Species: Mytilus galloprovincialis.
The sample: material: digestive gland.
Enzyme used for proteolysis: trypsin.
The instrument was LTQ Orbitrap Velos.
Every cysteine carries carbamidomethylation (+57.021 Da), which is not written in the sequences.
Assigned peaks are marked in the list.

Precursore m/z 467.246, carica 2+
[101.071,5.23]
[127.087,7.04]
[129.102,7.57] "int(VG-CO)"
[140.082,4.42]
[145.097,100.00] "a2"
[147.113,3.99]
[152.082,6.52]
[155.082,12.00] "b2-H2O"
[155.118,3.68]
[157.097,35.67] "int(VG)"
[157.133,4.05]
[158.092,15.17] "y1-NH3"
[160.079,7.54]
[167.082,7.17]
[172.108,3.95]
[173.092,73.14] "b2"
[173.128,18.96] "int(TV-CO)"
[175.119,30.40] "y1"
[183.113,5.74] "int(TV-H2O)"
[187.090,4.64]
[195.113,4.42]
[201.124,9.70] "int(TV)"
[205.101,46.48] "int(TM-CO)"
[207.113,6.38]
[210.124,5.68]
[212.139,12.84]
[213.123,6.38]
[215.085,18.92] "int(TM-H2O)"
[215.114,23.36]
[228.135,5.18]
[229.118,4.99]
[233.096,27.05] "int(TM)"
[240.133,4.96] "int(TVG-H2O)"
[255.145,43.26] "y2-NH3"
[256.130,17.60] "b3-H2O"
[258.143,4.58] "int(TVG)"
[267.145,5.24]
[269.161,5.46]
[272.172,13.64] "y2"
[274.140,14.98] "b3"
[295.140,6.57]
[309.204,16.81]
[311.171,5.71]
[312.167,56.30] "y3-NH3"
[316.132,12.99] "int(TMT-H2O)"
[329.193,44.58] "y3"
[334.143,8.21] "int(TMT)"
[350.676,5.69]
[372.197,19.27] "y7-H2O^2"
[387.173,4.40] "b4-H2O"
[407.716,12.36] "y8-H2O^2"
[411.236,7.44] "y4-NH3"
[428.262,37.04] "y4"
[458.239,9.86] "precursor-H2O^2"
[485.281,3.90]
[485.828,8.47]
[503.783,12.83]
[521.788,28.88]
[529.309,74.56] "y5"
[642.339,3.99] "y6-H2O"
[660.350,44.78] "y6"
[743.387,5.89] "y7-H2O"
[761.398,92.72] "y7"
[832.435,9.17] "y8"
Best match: TATMTVGPR, confident, 99%
Share of listed intensity explained: 81%
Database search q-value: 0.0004
Measured neutral mass: 932.477 Da